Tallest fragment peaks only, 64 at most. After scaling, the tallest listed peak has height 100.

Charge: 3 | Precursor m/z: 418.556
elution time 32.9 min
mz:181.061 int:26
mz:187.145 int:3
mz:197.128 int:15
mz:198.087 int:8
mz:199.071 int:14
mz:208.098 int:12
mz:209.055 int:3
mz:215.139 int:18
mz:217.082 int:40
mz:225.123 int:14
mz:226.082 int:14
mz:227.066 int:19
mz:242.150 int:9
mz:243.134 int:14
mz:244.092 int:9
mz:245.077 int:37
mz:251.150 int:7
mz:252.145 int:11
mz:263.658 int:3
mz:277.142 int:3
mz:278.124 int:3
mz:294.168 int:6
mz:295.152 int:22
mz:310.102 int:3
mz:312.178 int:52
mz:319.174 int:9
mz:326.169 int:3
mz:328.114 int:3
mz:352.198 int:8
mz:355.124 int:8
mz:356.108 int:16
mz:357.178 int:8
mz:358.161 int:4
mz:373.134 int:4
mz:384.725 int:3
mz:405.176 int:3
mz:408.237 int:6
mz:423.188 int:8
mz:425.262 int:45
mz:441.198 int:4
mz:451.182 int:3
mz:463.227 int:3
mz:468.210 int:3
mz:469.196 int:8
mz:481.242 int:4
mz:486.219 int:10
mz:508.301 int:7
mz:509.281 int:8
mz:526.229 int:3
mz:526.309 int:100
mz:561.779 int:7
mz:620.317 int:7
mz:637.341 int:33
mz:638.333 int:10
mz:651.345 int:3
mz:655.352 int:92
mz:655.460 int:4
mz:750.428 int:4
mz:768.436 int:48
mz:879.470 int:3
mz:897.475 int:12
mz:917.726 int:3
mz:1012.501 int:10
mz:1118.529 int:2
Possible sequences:
1. LQDELETLHR, near certain
Mods: none | Elemental formula: C53H88N16O19 | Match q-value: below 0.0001 | Protein: Uncharacterized protein (LMXM_27_1220, E9AZ25) | Protein's organism: Leishmania mexicana | Order not fixed by the main ion series: L1-Q2, H9-R10
Fragment matches: 312.178 [y2 +HR]; 425.262 [y3 +L]; 526.309 [y4 +T]; 263.658 [y4^2]; 655.352 [y5 +E]; 768.436 [y6 +L]; 384.725 [y6^2]; 897.475 [y7 +E]; 1012.501 [y8 +D]; 242.150 [b2 +LQ]; 357.178 [b3 +D]; 486.219 [b4 +E]; 294.168 [y2-18]; 295.152 [y2-17]; 408.237 [y3-17]; 508.301 [y4-18]; 509.281 [y4-17]; 637.341 [y5-18]; 319.174 [y5-18^2]; 750.428 [y6-18]; 879.470 [y7-18]; 561.779 [y9-18^2]; 225.123 [b2-17]; 468.210 [b4-18]; 469.196 [b4-17]; 187.145 [internal TL-28]; 197.128 [internal TL-18]; 215.139 [internal TL]; 217.082 [internal DE-28]; 227.066 [internal DE-18]; 243.134 [internal EL]; 244.092 [internal QD]; 245.077 [internal DE]; 251.150 [internal LH]; 352.198 [internal TLH]; 355.124 [internal QDE-18]; 358.161 [internal DEL]; 373.134 [internal QDE]; 481.242 [internal ETLH]

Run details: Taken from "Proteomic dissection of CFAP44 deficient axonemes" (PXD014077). Sample organism: Leishmania mexicana MHOM/GT/2001/U1103. Sample details: strain: MHOM/GT/2001/U1103 Cas9 T7; material: flagellar skeletons (axonemes) of promastigotes; genotype: parental (Cas9 T7); extract: detergent- and salt-insoluble flagellar skeleton fraction. Digestion enzyme: trypsin. Fragment spectra were generated by HCD and measured on Q Exactive.